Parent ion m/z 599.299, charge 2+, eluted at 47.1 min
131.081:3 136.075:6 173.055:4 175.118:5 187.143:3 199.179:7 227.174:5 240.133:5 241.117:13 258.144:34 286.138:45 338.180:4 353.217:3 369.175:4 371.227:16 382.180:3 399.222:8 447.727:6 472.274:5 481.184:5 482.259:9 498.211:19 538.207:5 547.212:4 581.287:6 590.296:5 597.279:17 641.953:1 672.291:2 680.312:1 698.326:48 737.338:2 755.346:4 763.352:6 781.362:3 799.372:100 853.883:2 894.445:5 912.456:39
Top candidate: N(+0.98)GLLTTVC(+57.02)YR
Confidence in the match: confident
Molecular formula: C51H84N14O17S; Monoisotopic mass: 1196.5860 Da; Matched intensity: 85%; Bond coverage: 8 of 9; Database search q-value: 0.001; Source protein: Glycerol kinase (glpK, I7FVN6); Location: 287-296; Protein's organism: Mycolicibacterium smegmatis; Neutral mass: 1196.583 Da; Order not shown by the fragments: N1-G2
Annotated peaks: 175.118 y(1); 338.180 y(2); 498.211 y(3); 597.279 y(4); 698.326 y(5); 799.372 y(6); 912.456 y(7); 173.055 b(2); 286.138 b(3); 399.222 b(4); 481.184 y(3)-NH3; 680.312 y(5)-H2O; 781.362 y(6)-H2O; 894.445 y(7)-H2O; 447.727 y(7)-H2O++; 482.259 b(5)-H2O; 258.144 a(3); 371.227 a(4); 590.296 p-H2O++; 199.179 internal-LL-CO; 227.174 internal-LL; 136.075 Y immonium

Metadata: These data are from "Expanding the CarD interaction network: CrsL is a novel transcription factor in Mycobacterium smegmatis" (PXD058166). The biological source of the sample is Mycolicibacterium smegmatis. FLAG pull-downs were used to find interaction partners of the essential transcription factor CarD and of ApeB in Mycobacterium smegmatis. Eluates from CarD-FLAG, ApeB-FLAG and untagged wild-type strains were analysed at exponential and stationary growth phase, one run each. Recorded for this sample: material: cells; genotype: ApeB-FLAG; treatment: anhydrotetracycline induction; dose: 10 ng/mL anhydrotetracycline; time: stationary phase (24 h); medium: Middlebrook 7H9 with 0.2% glycerol and 0.05% Tween 80; extract: anti-FLAG immunoprecipitation eluate. The proteins were cleaved with trypsin. Note that the data were acquired on Orbitrap Fusion Lumos with HCD fragmentation.